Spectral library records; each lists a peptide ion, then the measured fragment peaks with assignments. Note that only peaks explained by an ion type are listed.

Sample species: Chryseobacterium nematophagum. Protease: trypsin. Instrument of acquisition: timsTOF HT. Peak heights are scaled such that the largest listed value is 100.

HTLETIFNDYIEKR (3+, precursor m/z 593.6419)
> 695.374=100 = b6
> 582.289=95 = b5
> 937.473=92 = y7
> 823.432=88 = y6
> 564.280=73 = b5-H2O
> 1084.545=60 = y8
> 708.409=60 = y5
> 545.341=51 = y4
> 432.259=46 = y3
> 677.365=38 = b6-H2O
> 587.634=37 = precursor-H2O^3
> 1067.516=35 = y8-NH3
> 1071.507=30 = b9
> 1641.850=26 = y13
> 1298.681=26 = y10
> 920.438=25 = y7-NH3
> 1427.718=20 = y11
> 667.383=20 = a6
> 842.429=17 = b7
> 705.356=17 = y11-H2O^2
> 1066.531=16 = y8-H2O
> 542.771=13 = y8^2
> 460.730=12 = y7-NH3^2
> 590.308=12 = y9-H2O^2
> 527.747=11 = b9-NH3^2
> 412.218=11 = y6^2
P(correct): 0.99